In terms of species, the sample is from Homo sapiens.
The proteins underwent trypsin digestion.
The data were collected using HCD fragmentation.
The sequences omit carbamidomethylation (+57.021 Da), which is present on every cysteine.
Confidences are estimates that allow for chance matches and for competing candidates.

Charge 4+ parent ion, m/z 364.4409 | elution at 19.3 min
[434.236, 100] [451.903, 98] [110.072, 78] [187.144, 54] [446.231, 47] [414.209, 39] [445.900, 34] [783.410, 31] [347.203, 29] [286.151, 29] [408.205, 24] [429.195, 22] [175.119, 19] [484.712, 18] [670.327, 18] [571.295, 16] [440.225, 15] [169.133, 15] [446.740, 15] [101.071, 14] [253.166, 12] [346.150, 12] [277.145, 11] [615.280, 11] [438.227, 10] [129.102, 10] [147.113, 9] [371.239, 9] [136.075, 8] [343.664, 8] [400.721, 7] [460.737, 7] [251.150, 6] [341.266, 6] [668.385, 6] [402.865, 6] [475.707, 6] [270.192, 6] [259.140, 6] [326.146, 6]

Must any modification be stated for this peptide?
No.

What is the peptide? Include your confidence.
TLRVQGNDHSATR (confident, 99%)

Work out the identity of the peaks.
434.236 is y4+, 451.903 is y12+++, 110.072 is imm H, 187.144 is a2+, 414.209 is y11+++, 347.203 is y3+, 286.151 is y5++, 429.195 is y8++, 175.119 is y1+, 484.712 is y9-NH3++, 571.295 is y5+, 101.071 is imm Q, 277.145 is y5-H2O++, 371.239 is b3+, 343.664 is y6++, 270.192 is int LR, 259.140 is y2-NH3+

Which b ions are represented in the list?
b3.

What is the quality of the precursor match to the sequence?
The calculated value is m/z 364.4419, and the resulting error is -2.8 ppm.

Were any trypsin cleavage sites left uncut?
Missed cleavages: 1; C-terminal to R3.